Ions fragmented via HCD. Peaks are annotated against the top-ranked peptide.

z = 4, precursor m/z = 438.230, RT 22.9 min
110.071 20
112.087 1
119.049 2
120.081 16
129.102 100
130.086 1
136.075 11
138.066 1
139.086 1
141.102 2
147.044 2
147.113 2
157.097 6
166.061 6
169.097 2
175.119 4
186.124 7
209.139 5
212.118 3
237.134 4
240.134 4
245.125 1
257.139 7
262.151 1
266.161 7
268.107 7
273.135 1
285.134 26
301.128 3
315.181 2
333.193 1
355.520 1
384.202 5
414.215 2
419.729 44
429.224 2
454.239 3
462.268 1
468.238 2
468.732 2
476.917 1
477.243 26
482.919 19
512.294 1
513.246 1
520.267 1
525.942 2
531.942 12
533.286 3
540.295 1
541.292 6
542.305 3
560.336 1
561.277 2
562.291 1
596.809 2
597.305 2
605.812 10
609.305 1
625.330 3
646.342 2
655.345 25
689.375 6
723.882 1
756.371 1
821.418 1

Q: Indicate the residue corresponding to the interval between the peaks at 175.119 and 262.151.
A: They sit 87.032 apart, and that matches serine (S) (residue mass 87.032).

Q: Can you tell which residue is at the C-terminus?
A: Residue: arginine (R).

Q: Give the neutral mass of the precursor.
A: 1748.891 Da, calculated as (m/z − 1.00728) × 4.

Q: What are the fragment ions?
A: 129.10 = a_2+, 419.73 = y_7++, 285.13 = internal FH, 477.24 = y_8++, 655.35 = y_11++, 110.07 = immonium H, 482.92 = y_12+++, 120.08 = immonium F, 531.94 = y_13+++, 136.08 = immonium Y, 605.81 = y_10++, 257.14 = internal FH-CO, 157.10 = b_2+, 541.29 = y_9++, 384.20 = internal VFH, 209.14 = internal HV-CO, 175.12 = y_1+, 237.13 = internal HV, 625.33 = y_5+, 468.73 = y_8-NH3++, 646.34 = y_11-H2O++, 597.31 = y_10-NH3++, 468.24 = y_8-H2O++, 596.81 = y_10-H2O++, 112.09 = immonium R-NH3, 513.25 = internal FHVE, 723.88 = y_12++, 262.15 = y_2+, 462.27 = y_4+, 512.29 = a_5+, 139.09 = b_2-H2O+, 245.13 = y_2-NH3+, 540.30 = b_5+, 821.42 = y_7-NH3+

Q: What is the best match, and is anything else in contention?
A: {"GVFHVEKN(+0.98)GRYSISR": "99%"}

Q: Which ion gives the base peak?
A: At m/z 129.102 the ion is a_2+, which denotes the first 2 residues (GV), charge 1+, minus CO.

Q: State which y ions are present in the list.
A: y1, y2, y4, y5, y7, y8, y9, y10, y11, y12 and y13.

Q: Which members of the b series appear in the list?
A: b2 and b5.